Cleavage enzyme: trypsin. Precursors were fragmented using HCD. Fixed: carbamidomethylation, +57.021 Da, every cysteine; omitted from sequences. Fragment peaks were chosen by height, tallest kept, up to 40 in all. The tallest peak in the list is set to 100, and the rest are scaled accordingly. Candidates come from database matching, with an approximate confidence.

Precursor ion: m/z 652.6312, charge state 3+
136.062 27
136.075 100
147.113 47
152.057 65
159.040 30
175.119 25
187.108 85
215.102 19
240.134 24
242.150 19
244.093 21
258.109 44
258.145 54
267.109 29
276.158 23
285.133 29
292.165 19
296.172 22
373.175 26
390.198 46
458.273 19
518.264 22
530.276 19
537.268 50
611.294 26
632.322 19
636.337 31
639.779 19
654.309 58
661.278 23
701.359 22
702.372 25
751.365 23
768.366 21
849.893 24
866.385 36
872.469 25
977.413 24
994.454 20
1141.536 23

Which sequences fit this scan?
#1 [+43.0058]-DVYKEHFQDDVFNEK, 99%

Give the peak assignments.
{"imm(Y)": 136.08, "internal-DV-CO": 187.11, "y2-H2O": 258.15, "y4": 537.27, "y1": 147.11, "y3": 390.20, "b2": 258.11, "y7": 866.39, "y5": 636.34, "b1": 159.04, "internal-HF": 285.13, "internal-EH": 267.11, "y3-NH3": 373.18, "y8-NH3": 977.41, "y13^2": 849.89, "b5-NH3": 661.28, "y6": 751.37, "y2": 276.16, "y12^2": 768.37, "internal-QD": 244.09, "y8": 994.45, "internal-DV": 215.10, "internal-YK": 292.17}

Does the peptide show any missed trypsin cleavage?
1 missed: after K4.